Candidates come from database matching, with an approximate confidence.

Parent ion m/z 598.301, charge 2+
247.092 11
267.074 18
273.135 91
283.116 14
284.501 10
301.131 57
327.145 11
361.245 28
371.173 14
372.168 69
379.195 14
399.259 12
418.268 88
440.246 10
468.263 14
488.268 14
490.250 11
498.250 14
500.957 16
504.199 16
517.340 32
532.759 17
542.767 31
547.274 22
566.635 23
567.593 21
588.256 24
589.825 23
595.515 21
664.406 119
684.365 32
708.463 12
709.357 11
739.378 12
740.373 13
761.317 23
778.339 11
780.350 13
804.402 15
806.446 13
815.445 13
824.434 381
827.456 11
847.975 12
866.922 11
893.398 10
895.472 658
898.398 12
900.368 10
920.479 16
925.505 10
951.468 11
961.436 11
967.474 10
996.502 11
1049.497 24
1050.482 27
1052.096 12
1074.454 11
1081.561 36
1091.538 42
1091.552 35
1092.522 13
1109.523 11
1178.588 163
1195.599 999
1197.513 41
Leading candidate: NWAC(cam)FVGK(hib)K
Probability: 0.80
Alternatives: NWAC(cam)FVGKK(hib) (confidence 0.10)
The doubt is over which residue is modified.
Protein match: Dipeptidyl peptidase 1 (Ctsc, P97821)
Taxon: Mus musculus
Observed mass: 1194.587 Da
Interpreted peaks (top candidate): 273.14 -> a2, 283.12 -> b2-H2O, 301.13 -> b2, 361.25 -> y2, 372.17 -> b3, 418.27 -> y3, 517.34 -> y4, 532.76 -> y8-NH3²⁺, 664.41 -> y5, 761.32 -> b6-NH3, 778.34 -> b6, 824.43 -> y6, 895.47 -> y7, 1049.50 -> b8, 1081.56 -> y8, 1195.60 -> precursor

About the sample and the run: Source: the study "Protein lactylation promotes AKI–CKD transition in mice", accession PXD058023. The sample analysed here came from Mus musculus. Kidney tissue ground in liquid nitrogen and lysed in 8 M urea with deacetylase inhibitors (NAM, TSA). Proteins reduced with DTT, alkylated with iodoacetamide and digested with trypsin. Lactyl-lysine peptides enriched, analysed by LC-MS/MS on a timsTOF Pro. Cleaved with trypsin. The mass spectrometer was timsTOF Pro. Processing: isotope clusters collapsed and converted to charge 1; other peaks left as measured.